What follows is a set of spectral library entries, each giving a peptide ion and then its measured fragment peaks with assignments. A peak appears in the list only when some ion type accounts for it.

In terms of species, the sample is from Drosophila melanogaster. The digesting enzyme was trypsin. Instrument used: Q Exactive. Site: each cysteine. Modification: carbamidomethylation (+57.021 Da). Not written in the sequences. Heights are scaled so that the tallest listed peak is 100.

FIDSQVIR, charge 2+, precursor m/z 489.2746
120.081 : 100 = imm(F), 717.389 : 93 = y6, 233.165 : 90 = a2, 86.097 : 69 = imm(L/I), 602.362 : 29 = y5
175.119 : 16 = y1, 72.081 : 11 = imm(V), 261.159 : 11 = b2, 830.473 : 10 = y7, 387.271 : 5 = y3
515.331 : 5 = y4, 430.193 : 5 = internal DSQV, 331.124 : 4 = internal DSQ, 699.381 : 4 = y6-H2O, 101.071 : 4 = imm(Q)
288.204 : 4 = y2, 271.175 : 3 = y2-NH3, 376.187 : 3 = b3, 700.368 : 3 = y6-NH3, 84.045 : 2 = imm(Q-NH3)
Match confidence: confident

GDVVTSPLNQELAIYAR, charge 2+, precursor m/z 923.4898
1287.702 : 100 = y11, 1475.782 : 48 = y13, 272.123 : 42 = b3, 1374.736 : 40 = y12, 409.218 : 22 = y3
644.355 : 18 = y11 2+, 1077.567 : 18 = y9, 593.339 : 12 = y5, 963.525 : 12 = y8, 835.467 : 11 = y7
706.424 : 11 = y6, 175.119 : 11 = y1, 522.302 : 10 = y4, 1190.649 : 8 = y10, 541.261 : 8 = b6-H2O
371.191 : 7 = b4, 472.238 : 7 = b5, 246.155 : 7 = y2, 244.128 : 6 = a3, 201.123 : 5 = internal VT
325.186 : 5 = internal PLN, 687.871 : 5 = y12 2+, 1574.859 : 5 = y14, 343.195 : 5 = a4, 1270.683 : 4 = y11-NH3
559.270 : 4 = b6
Match confidence: confident

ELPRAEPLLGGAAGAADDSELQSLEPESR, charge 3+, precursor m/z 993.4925
488.245 : 100 = y4, 817.402 : 40 = y7, 617.287 : 37 = y5, 1504.671 : 24 = y13, 945.462 : 23 = y8
1019.589 : 21 = b9, 1575.707 : 19 = y14, 696.365 : 18 = b6, 1058.547 : 18 = y9, 1275.695 : 17 = b13
567.319 : 16 = b5, 262.150 : 16 = y2, 906.506 : 15 = b8, 1703.760 : 13 = y16, 730.372 : 12 = y6
1204.673 : 12 = b12, 1274.620 : 12 = y11, 1389.645 : 12 = y12, 1403.764 : 11 = b15, 1187.578 : 10 = y10
602.837 : 8 = b12 2+, 1076.606 : 8 = b10, 1133.628 : 6 = b11, 928.441 : 6 = y8-NH3, 1920.925 : 5 = b20
666.867 : 5 = b14 2+, 2034.017 : 5 = b21, 1774.819 : 5 = y17, 1646.756 : 5 = y15, 215.139 : 5 = a2
1474.791 : 4 = b16, 638.351 : 4 = b13 2+, 538.808 : 4 = b10 2+, 888.489 : 4 = b8-H2O
Match confidence: confident

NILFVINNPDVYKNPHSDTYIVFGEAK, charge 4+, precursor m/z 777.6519
228.134 : 100 = b2, 261.159 : 61 = internal LF, 1090.536 : 59 = y19 2+, 1463.716 : 58 = y13, 341.217 : 56 = b3
1205.079 : 40 = y21 2+ M+1, 233.164 : 37 = internal LF-CO, 360.227 : 35 = internal LFV, 219.148 : 31 = internal FV-CO, 551.282 : 31 = y5
247.144 : 29 = internal FV, 1229.599 : 29 = y11, 218.149 : 24 = y2, 650.348 : 23 = y6, 1204.585 : 22 = y21 2+
404.212 : 20 = y4, 1577.763 : 19 = y14, 1147.554 : 16 = y20 2+, 1027.541 : 15 = y9, 763.436 : 14 = y7
1196.079 : 13 = y21-NH3 2+, 342.177 : 13 = internal INN, 1042.001 : 12 = y18 2+, 853.423 : 12 = y15 2+
Match confidence: confident

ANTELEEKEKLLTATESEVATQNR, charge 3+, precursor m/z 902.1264
904.450 : 100 = y8, 1134.541 : 72 = y10, 1306.625 : 64 = y12, 589.307 : 61 = y5, 688.376 : 58 = y6
1033.493 : 53 = y9, 1205.581 : 52 = y11, 817.418 : 35 = y7, 518.271 : 23 = y4, 398.168 : 22 = b4-H2O
186.088 : 20 = b2, 287.136 : 20 = b3, 416.181 : 17 = b4, 896.127 : 14 = precursor-H2O 3+, 1044.485 : 13 = b9
1285.675 : 12 = b11, 269.126 : 12 = b3-H2O, 216.098 : 11 = internal NT, 1398.746 : 11 = b12, 529.263 : 11 = b5
231.099 : 11 = internal TE, 1088.561 : 9 = y19 2+, 643.339 : 8 = b11 2+, 1532.797 : 8 = y14, 399.157 : 8 = b4-NH3
658.307 : 8 = b6
Match confidence: confident